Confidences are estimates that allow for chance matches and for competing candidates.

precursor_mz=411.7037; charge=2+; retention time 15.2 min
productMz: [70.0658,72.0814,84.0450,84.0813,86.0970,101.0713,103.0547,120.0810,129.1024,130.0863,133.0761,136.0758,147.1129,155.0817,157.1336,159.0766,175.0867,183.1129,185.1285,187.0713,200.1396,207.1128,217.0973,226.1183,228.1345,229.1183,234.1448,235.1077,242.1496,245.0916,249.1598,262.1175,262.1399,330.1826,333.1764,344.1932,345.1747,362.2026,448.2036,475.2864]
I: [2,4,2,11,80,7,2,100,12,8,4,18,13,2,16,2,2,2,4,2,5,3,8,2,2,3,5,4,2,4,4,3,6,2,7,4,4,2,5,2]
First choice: FNIDADK
Confidence in the match: almost certain, 99%
Molecular formula: C36H55N9O13
Monoisotopic mass: 821.3919 Da
Intensity explained: 71%
Cleavages seen: 5 of 6
Order taken from the database: F1-N2
Peak assignments: 120.0810: imm(F), 86.0970: imm(L/I), 147.1129: y1, 129.1024: y1-18, 84.0813: imm(K-17), 130.0863: y1-17, 333.1764: y3, 262.1399: y2, 448.2036: y4, 200.1396: internal NI-28, 245.0916: b2-17, 262.1175: b2, 229.1183: internal ID, 187.0713: internal DA, 228.1345: internal NI, 159.0766: internal DA-28

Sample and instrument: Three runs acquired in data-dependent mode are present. The digestion used trypsin. Fragmentation was carried out by HCD.